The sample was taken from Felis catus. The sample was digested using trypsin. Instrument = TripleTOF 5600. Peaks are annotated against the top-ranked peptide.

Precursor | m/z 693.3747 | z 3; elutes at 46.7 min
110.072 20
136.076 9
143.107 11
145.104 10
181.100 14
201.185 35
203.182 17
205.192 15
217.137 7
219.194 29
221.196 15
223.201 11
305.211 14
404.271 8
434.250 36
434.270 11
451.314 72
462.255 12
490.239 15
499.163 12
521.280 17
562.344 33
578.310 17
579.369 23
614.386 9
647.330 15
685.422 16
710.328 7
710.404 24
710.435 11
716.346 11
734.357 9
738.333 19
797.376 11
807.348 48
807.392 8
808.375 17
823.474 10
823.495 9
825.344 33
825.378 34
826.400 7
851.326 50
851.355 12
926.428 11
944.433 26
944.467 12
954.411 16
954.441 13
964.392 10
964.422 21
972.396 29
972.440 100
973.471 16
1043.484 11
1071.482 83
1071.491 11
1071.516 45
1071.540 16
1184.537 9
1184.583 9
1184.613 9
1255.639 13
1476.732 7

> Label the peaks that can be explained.
mz,ion
451.31,y1 +K[iTRAQ8plex]
579.37,y2 +Q
710.40,y3 +M
823.50,y4 +L
434.25,b1 +[iTRAQ8plex]-E
521.28,b2 +S
578.31,b3 +G
738.33,b4 +C[Carbamidomethyl]
825.38,b5 +S
972.44,b6 +F
1071.52,b7 +V
1184.58,b8 +L
1255.64,b9 +A
562.34,y2-NH3
807.35,b5-H2O
954.44,b6-H2O
944.43,a6
305.21,cleaved tag

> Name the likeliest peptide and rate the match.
{"[iTRAQ8plex]-ESGC[Carbamidomethyl]SFVLALMQK[iTRAQ8plex]": 0.99}

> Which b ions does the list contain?
b1, b2, b3, b4, b5, b6, b7, b8 and b9.

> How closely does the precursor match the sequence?
theoretical_mz=693.3793; error=-6.7 ppm.